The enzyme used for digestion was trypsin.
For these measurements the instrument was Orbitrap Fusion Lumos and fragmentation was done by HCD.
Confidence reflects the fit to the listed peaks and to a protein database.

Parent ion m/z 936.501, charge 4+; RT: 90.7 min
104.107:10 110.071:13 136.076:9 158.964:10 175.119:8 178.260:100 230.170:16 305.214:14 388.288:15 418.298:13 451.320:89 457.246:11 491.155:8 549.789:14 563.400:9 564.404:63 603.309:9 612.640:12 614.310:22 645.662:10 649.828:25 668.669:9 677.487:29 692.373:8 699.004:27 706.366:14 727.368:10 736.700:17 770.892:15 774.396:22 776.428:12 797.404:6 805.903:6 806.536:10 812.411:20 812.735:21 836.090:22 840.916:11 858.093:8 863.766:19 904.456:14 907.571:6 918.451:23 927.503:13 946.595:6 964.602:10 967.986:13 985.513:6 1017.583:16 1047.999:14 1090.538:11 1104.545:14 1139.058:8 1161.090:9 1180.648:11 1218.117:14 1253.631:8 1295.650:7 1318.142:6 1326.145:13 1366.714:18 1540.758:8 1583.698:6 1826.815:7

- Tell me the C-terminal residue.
  Lysine, symbol K.

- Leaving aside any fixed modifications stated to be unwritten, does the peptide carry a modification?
  Yep: a TMTpro tag on the N-terminus, carbamidomethylation on C16 and a TMTpro tag on K29.

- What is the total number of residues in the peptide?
  The peptide has 29 residues.

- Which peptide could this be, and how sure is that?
  (tmtpro)-LWGDHGQEALESAHVC(cam)LINATATGTEILK(tmtpro)
P(correct): 0.99

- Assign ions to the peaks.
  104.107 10 unassigned
110.071 13 immonium H
136.076 9 unassigned
158.964 10 unassigned
175.119 8 unassigned
178.260 100 unassigned
230.170 16 unassigned
305.214 14 cleaved tag
388.288 15 unassigned
418.298 13 b1+
451.320 89 y1+
457.246 11 b5++
491.155 8 unassigned
549.789 14 b7++
563.400 9 unassigned
564.404 63 y2+
603.309 9 unassigned
612.640 12 b14+++
614.310 22 b8++
645.662 10 b15+++
649.828 25 b9++
668.669 9 unassigned
677.487 29 y3+
692.373 8 unassigned
699.004 27 b16+++
706.366 14 b10++
727.368 10 unassigned
736.700 17 b17+++
770.892 15 b11++
774.396 22 b18+++
776.428 12 b4+
797.404 6 unassigned
805.903 6 b12-NH3++
806.536 10 y4+
812.411 20 b19+++
812.735 21 unassigned
836.090 22 b20+++
840.916 11 b13-H2O++
858.093 8 unassigned
863.766 19 unassigned
904.456 14 unassigned
907.571 6 y5+
918.451 23 b14++
927.503 13 unassigned
946.595 6 y6-H2O+
964.602 10 y6+
967.986 13 b15++
985.513 6 unassigned
1017.583 16 unassigned
1047.999 14 b16++
1090.538 11 unassigned
1104.545 14 b17++
1139.058 8 unassigned
1161.090 9 b18++
1180.648 11 unassigned
1218.117 14 b19++
1253.631 8 b20++
1295.650 7 b21-NH3++
1318.142 6 unassigned
1326.145 13 unassigned
1366.714 18 unassigned
1540.758 8 b11+
1583.698 6 unassigned
1826.815 7 unassigned

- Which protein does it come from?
  NEDD8-activating enzyme E1 regulatory subunit (Nae1, Q8VBW6), residues 19 to 47.

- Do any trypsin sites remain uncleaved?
  No missed sites.

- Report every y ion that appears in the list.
  y1, y2, y3, y4, y5 and y6.